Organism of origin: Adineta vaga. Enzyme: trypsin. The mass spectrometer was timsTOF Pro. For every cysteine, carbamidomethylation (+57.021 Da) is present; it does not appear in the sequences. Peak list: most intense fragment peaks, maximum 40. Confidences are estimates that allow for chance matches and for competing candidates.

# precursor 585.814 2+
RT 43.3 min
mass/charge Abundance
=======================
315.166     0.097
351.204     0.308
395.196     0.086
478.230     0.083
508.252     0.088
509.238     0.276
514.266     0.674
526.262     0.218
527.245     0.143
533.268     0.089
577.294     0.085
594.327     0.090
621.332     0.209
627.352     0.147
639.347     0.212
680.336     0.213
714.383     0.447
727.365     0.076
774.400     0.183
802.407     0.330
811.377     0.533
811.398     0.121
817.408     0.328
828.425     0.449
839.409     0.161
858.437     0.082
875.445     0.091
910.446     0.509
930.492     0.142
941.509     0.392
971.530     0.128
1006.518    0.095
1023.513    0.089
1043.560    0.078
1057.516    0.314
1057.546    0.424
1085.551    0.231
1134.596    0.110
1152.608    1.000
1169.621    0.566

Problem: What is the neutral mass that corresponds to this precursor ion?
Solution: Using (m/z − 1.00728) × 2, the mass is 1169.613 Da.

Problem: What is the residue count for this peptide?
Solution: Residue count: 10.

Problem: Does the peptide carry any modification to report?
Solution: No, none to report.

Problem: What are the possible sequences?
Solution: QTLNSIYFGK (99%)

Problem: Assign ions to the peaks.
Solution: {"315.166": "internal LNS", "351.204": "y3", "478.230": "internal NSIY", "514.266": "y4", "526.262": "b5-H2O", "527.245": "b5-NH3", "577.294": "precursor-NH3^2", "627.352": "y5", "639.347": "b6-H2O", "714.383": "y6", "802.407": "b7-H2O", "811.398": "y7-NH3", "828.425": "y7", "941.509": "y8"}